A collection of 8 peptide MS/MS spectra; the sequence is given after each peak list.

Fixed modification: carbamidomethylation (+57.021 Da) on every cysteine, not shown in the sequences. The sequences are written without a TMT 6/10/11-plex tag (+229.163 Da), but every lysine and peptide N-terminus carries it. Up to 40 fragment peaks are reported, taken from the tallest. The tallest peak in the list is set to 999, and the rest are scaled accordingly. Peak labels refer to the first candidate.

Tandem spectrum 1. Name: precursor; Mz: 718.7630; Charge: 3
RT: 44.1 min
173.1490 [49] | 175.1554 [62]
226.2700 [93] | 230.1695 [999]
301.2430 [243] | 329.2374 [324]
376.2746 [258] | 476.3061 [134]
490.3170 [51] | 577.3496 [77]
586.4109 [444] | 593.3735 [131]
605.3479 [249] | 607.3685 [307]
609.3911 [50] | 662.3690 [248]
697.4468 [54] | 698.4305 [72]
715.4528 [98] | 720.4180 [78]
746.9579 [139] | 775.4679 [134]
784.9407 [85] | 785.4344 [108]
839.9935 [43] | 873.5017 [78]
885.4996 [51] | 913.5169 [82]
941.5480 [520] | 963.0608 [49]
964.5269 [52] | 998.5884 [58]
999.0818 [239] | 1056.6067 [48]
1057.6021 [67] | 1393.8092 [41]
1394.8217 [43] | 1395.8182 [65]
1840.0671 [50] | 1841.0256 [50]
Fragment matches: cleaved tag (230.1695); a1 (301.2430); b1 (329.2374); y1 (376.2746); b2 (476.3061); a3 (577.3496); y3 (586.4109); b3 (605.3479); b7^2 (607.3685); internal GPPK (609.3911); b4 (662.3690); y4-H2O (697.4468); y8^2 (698.4305); y4 (715.4528); b9^2 (720.4180); y9^2 (746.9579); y10^2 (775.4679); b10^2 (784.9407); y11^2 (839.9935); y12^2 (913.5169); y6 (941.5480)
ID: VFEGPPKPEEPLK
Confidence in the match: almost certain, 99%
Theoretical neutral mass: 2153.2705 Da
Share of listed intensity explained: 77%
Organism: Homo sapiens

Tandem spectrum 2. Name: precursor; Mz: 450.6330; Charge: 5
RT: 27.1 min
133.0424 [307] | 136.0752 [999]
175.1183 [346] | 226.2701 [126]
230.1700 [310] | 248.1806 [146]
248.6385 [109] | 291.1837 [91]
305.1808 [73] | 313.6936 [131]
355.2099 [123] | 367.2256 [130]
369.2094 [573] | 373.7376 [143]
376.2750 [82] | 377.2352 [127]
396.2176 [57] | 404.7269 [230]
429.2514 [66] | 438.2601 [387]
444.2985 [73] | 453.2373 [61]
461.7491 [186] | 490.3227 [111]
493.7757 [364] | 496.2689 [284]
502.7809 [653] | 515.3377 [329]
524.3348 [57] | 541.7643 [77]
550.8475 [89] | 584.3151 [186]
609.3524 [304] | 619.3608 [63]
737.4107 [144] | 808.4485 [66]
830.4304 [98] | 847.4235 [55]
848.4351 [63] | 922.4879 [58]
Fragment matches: imm(C(cam)) (133.0424); imm(Y) (136.0752); y1 (175.1183); cleaved tag (230.1700); b2^2 (248.6385); b3^2 (305.1808); b1 (367.2256); b4^2 (369.2094); y4^2 (373.7376); b5-NH3^2 (396.2176); b5^2 (404.7269); y5-H2O^2 (429.2514); y5^2 (438.2601); b6-NH3^2 (453.2373); b6^2 (461.7491); y6-H2O^2 (493.7757); b2 (496.2689); y6^2 (502.7809); b7^2 (541.7643); y7^2 (584.3151); b3 (609.3524); b4 (737.4107); b5 (808.4485); b6 (922.4879)
ID: HELQANCYEEVKDR
Confidence in the match: almost certain, 99%
Theoretical neutral mass: 2248.1312 Da
Share of listed intensity explained: 78%
Organism: Homo sapiens

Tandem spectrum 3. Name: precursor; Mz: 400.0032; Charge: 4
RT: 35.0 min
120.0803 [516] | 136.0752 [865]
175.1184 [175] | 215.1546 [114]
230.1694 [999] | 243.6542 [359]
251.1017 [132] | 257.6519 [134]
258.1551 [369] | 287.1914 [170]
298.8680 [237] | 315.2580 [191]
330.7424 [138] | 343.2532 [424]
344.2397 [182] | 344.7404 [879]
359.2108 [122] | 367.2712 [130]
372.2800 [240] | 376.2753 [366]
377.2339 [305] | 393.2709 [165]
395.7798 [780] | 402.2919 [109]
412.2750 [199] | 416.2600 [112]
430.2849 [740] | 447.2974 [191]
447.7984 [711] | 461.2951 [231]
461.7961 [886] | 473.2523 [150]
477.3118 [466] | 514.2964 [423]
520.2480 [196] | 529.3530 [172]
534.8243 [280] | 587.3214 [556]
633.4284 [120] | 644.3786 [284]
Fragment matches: imm(Y) (136.0752); cleaved tag (230.1694); a1 (315.2580); b1 (343.2532); y2^2 (367.2712); y1 (376.2753); y3^2 (395.7798); a2 (402.2919); b2-H2O (412.2750); b2 (430.2849); y4^2 (477.3118); b3 (529.3530); y5^2 (534.8243); b4 (644.3786)
ID: LSVDYGKK
Confidence in the match: almost certain, 99%
Theoretical neutral mass: 1595.9855 Da
Share of listed intensity explained: 43%

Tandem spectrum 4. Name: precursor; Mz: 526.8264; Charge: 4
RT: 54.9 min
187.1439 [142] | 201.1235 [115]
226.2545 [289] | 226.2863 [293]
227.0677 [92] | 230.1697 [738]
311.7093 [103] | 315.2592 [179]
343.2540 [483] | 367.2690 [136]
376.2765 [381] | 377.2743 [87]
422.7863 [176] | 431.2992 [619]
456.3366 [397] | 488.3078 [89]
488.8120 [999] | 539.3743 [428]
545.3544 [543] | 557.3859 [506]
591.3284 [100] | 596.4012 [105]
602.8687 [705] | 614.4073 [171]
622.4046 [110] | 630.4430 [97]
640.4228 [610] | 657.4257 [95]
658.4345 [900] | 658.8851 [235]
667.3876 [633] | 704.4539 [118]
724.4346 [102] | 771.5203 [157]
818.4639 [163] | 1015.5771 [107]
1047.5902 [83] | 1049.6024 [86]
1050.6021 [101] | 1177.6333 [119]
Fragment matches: cleaved tag (230.1697); a1 (315.2592); b1 (343.2540); y2^2 (367.2690); y1 (376.2765); y3-NH3^2 (422.7863); y3^2 (431.2992); b2 (456.3366); y4^2 (488.8120); b3-H2O (539.3743); y5^2 (545.3544); b3 (557.3859); y6^2 (602.8687); b4-H2O (640.4228); b4 (658.4345); y7-NH3^2 (658.8851); y7^2 (667.3876); b5 (771.5203); b7 (1015.5771)
ID: ILTTIEDLDQKK
Confidence in the match: almost certain, 99%
Theoretical neutral mass: 2103.2760 Da
Share of listed intensity explained: 77%
Organism: Homo sapiens

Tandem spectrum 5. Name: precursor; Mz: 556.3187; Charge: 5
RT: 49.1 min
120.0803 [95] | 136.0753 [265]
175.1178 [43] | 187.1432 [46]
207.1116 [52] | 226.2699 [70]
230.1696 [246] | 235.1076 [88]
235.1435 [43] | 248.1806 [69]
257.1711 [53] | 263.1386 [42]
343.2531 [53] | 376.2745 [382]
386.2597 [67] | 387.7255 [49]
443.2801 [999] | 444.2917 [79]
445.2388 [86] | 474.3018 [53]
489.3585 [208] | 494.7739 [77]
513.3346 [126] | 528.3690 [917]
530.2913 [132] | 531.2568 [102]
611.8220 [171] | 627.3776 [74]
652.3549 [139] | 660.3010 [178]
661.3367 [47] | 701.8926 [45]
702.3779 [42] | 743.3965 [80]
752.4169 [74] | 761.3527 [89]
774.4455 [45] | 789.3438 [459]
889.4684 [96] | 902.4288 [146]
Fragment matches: cleaved tag (230.1696); y1 (376.2745); b2 (474.3018); y2 (489.3585); b8^2 (652.3549); b9^2 (701.8926); b10^2 (752.4169)
ID: MIQDGKGDVTITNDGATILK
Confidence in the match: highly likely, 90%
Theoretical neutral mass: 2776.5613 Da
Share of listed intensity explained: 19%
Organism: Homo sapiens

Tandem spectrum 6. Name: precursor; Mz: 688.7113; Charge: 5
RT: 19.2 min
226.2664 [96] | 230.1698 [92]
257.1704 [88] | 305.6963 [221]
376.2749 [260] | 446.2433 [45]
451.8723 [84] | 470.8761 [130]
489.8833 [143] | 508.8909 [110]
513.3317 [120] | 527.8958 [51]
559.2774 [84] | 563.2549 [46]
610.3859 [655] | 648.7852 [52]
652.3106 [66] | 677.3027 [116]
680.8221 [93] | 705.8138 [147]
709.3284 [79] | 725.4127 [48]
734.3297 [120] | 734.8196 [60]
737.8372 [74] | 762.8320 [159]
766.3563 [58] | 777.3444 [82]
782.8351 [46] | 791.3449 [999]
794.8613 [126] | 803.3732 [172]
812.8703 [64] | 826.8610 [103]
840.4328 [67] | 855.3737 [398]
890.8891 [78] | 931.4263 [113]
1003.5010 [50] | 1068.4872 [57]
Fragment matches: cleaved tag (230.1698); y2^2 (257.1704); y3^2 (305.6963); y1 (376.2749); b2 (446.2433); y2 (513.3317); y7^2 (559.2774); b9^2 (563.2549); y3 (610.3859); b12^2 (648.7852); y9^2 (652.3106); b13^2 (677.3027); y10^2 (680.8221); b14^2 (705.8138); y11^2 (709.3284); y4 (725.4127); b15^2 (734.3297); y12^2 (737.8372); b16^2 (762.8320); y13^2 (766.3563); b17-NH3^2 (782.8351); b17^2 (791.3449); y14^2 (794.8613); b6 (803.3732); b18^2 (826.8610); y5 (840.4328); b19^2 (855.3737); b20^2 (890.8891); b7 (931.4263); y6 (1003.5010); b8 (1068.4872)
ID: TDNAGDQHGGGGGGGGGAGAAGGGGGGENYDDPHK
Confidence in the match: almost certain, 99%
Theoretical neutral mass: 3438.5211 Da
Share of listed intensity explained: 85%
Organism: Homo sapiens

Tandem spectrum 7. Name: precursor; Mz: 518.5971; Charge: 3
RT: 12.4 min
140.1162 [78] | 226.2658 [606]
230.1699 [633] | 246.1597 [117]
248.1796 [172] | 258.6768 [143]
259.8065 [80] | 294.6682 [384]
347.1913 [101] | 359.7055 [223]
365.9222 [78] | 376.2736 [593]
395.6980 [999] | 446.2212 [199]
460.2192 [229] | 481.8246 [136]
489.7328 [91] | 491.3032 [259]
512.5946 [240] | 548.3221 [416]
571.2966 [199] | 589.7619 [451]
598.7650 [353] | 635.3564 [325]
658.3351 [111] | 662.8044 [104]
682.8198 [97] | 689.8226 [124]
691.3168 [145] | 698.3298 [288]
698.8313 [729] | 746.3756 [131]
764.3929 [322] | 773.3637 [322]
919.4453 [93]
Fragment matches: cleaved tag (230.1699); y2^2 (246.1597); b3^2 (294.6682); y1 (376.2736); b5^2 (395.6980); b6^2 (460.2192); y2 (491.3032); precursor-H2O^3 (512.5946); y3 (548.3221); b3-NH3 (571.2966); b9^2 (589.7619); y4 (635.3564); b4-NH3 (658.3351); y5-H2O (746.3756); y5 (764.3929); b5-NH3 (773.3637); b6 (919.4453)
ID: SRDSDESGDK
Confidence in the match: almost certain, 99%
Theoretical neutral mass: 1552.7735 Da
Share of listed intensity explained: 61%
Organism: Homo sapiens

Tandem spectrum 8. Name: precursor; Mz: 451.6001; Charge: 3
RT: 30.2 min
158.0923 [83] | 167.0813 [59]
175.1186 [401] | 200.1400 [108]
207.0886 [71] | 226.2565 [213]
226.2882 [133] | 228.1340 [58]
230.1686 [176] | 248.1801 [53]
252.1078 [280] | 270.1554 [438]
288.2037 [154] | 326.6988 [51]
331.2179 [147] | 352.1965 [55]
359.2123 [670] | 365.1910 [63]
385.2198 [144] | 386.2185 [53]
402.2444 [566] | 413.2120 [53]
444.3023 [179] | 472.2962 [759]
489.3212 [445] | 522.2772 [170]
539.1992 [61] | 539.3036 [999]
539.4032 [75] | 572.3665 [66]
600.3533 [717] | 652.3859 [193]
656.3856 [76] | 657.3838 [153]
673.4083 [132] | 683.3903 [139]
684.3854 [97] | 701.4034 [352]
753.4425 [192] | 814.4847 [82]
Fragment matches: y1-NH3 (158.0923); y1 (175.1186); internal NL-CO (200.1400); internal NL (228.1340); cleaved tag (230.1686); internal HN (252.1078); y4^2 (270.1554); y2 (288.2037); y5^2 (326.6988); a1 (331.2179); internal TLH (352.1965); b1 (359.2123); internal LHN (365.1910); y3-NH3 (385.2198); y3 (402.2444); a2 (444.3023); b2 (472.2962); y4-NH3 (522.2772); y4 (539.3036); b3 (600.3533); y5 (652.3859); a4 (673.4083); b4-H2O (683.3903); b4 (701.4034); y6 (753.4425); b5 (814.4847)
ID: ELQTLHNLR
Confidence in the match: almost certain, 99%
Theoretical neutral mass: 1351.7775 Da
Share of listed intensity explained: 82%

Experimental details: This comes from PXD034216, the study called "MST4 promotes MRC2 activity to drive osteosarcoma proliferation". Biological source: Homo sapiens. Sample conditions: strain: SaOS-2; material: osteosarcoma cells; tmt mix: MST4 overexpression and empty vector control, three replicates each. The protein sample was treated with trypsin for digestion. Instrument and fragmentation method: Orbitrap Fusion, HCD.